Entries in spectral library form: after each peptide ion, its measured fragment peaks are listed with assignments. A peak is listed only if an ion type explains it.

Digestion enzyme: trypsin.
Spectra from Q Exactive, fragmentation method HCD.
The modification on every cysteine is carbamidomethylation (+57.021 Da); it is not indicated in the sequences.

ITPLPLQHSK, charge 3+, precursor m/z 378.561
<peaks>
110.071	13 "imm. H"
129.102	81 "y1-H2O"
130.086	35 "y1-NH3"
147.113	64 "y1"
187.144	62 "a2"
215.139	26 "b2"
234.145	13 "y2"
339.202	19 "internal PLQ"
353.194	11 "y3-H2O"
355.202	46 "y6^2"
371.203	34 "y3"
481.246	12 "y4-H2O"
482.238	13 "y4-NH3"
499.260	16 "y4"
563.292	12 "internal PLQHS"
612.346	19 "y5"
691.387	13 "y6-H2O"
709.397	100 "y6"
</peaks>
Match confidence: 0.99

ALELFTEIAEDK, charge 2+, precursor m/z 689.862
<peaks>
120.081	79 "imm. F"
129.102	29 "y1-H2O"
130.086	18 "y1-NH3"
147.113	28 "y1"
157.133	100 "a2"
185.128	75 "b2"
215.139	28 "internal LE-CO"
243.133	16 "internal LE"
249.121	9 "internal FT"
261.157	11 "internal LF"
262.140	13 "y2"
314.170	29 "b3"
373.172	8 "y3-H2O"
462.217	33 "y4"
575.299	19 "y5"
704.342	12 "y6"
805.389	34 "y7"
952.456	39 "y8"
1065.550	20 "y9"
</peaks>
Match confidence: 0.99

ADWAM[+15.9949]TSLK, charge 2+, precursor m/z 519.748
<peaks>
129.102	14 "y1-H2O"
130.086	11 "y1-NH3"
147.112	17 "y1"
159.076	17 "a2"
159.091	100 "imm. W"
187.070	15 "b2"
260.196	7 "y2"
347.226	8 "y3"
373.149	6 "b3"
418.204	16 "y7-NH3^2"
448.277	15 "y4"
531.313	17 "y5-CH4SO"
595.311	20 "y5"
602.349	36 "y6-CH4SO"
666.348	47 "y6"
788.428	18 "y7-CH4SO"
852.426	10 "y7"
</peaks>
Match confidence: 0.99

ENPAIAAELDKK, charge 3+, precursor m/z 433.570
<peaks>
129.102	100 "y1-H2O"
130.086	40 "y1-NH3"
147.113	75 "y1"
216.097	20 "a2"
226.082	53 "b2-H2O"
244.093	21 "b2"
275.207	55 "y2"
282.181	27 "internal PAI"
323.135	15 "b3-H2O"
353.217	15 "internal PAIA"
390.233	19 "y3"
503.321	28 "y4"
528.307	27 "y10^2"
632.357	17 "y5"
703.397	36 "y6"
774.434	54 "y7"
887.515	28 "y8"
958.555	19 "y9"
</peaks>
Match confidence: 0.99

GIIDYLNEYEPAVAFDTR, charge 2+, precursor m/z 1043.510
<peaks>
120.081	4 "imm. F"
136.075	16 "imm. Y"
143.118	20 "a2"
171.113	20 "b2"
175.118	10 "y1"
229.117	9 "internal ID"
244.094	6 "internal NE"
251.104	7 "internal DY-CO"
276.166	91 "y2"
279.096	10 "internal DY"
284.196	7 "b3"
374.164	4 "y3-NH3"
391.193	9 "y3"
392.179	15 "internal IDY"
399.224	17 "b4"
534.291	13 "a5"
538.260	10 "y4"
562.287	22 "b5"
601.295	4 "internal PAVAFD"
609.298	33 "y5"
708.366	7 "y6"
772.383	5 "b7-NH3"
876.456	100 "y8"
918.454	4 "b8"
987.488	4 "y9-H2O"
1005.501	28 "y9"
1168.561	47 "y10"
1279.594	5 "y11-H2O"
1280.572	4 "y11-NH3"
1297.605	17 "y11"
1394.608	6 "y12-NH3"
1411.641	43 "y12"
1524.734	16 "y13"
1525.731	17 "y13 M+1"
1802.816	5 "y15"
</peaks>
Match confidence: 0.99